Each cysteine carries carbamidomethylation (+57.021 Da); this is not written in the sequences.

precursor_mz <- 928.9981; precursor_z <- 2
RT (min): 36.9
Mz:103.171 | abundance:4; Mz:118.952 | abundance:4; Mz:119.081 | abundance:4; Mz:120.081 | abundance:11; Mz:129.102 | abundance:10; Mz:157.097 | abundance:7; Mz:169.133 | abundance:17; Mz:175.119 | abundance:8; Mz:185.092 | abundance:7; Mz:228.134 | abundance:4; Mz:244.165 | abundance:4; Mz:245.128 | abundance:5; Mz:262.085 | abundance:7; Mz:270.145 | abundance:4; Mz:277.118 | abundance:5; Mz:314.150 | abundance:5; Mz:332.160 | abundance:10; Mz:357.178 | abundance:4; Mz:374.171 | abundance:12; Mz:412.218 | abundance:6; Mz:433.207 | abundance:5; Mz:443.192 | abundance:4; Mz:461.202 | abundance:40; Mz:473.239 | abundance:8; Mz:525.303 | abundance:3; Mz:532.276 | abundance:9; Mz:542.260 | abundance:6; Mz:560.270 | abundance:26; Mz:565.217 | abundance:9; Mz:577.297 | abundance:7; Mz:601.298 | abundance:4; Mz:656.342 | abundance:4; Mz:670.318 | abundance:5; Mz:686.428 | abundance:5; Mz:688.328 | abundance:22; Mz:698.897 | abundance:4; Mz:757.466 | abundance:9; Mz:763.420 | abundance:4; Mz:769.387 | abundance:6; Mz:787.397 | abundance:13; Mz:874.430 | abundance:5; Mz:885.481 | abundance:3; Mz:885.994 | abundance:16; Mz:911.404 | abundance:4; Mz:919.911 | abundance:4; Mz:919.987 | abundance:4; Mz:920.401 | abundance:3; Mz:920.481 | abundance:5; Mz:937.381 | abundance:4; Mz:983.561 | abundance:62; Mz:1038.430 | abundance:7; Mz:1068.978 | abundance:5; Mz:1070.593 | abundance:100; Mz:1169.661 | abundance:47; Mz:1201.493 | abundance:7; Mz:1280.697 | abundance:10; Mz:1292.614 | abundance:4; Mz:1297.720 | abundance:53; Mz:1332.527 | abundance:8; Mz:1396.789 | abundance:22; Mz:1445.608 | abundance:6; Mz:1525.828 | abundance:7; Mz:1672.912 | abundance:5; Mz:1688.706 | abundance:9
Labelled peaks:
- 120.081: imm F
- 157.097: a2
- 175.119: y1
- 185.092: b2
- 228.134: internal-VQ
- 245.128: internal-PF
- 277.118: internal-FE
- 314.150: b3-H2O
- 332.160: b3
- 357.178: internal-EVQ
- 374.171: internal-PFE
- 412.218: internal-QVSP
- 433.207: a4
- 443.192: b4-H2O
- 461.202: b4
- 473.239: internal-PFEV
- 532.276: a5
- 542.260: b5-H2O
- 560.270: b5
- 601.298: internal-PFEVQ
- 670.318: b6-H2O
- 686.428: y6
- 688.328: b6
- 698.897: y13++
- 757.466: y7
- 763.420: y14++
- 769.387: b7-H2O
- 787.397: b7
- 874.430: b8
- 885.481: y16++
- 919.987: prec-H2O++
- 920.481: prec-NH3++
- 983.561: y9
- 1070.593: y10
- 1169.661: y11
- 1280.697: y12-NH3
- 1297.720: y12
- 1396.789: y13
- 1525.828: y14
- 1672.912: y15
Peptide call: SPFEVQVSPEAGVQKVR
Conf.: very strong, 99%
Calculated monoisotopic mass: 1855.9792 Da | Explained intensity: 79% | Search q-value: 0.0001 | Taxon: Homo sapiens | Order not fixed by the main ion series: P9-E10, G12-V16

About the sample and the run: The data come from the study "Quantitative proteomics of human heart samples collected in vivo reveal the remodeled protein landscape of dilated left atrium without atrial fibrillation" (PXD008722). Organism: Homo sapiens. Conditions of this sample: material: right atrium biopsy; clinical group: mitral valve regurgitation; fraction: 2. The peptides result from digestion with trypsin. MS2 spectra: HCD, acquired on Q Exactive.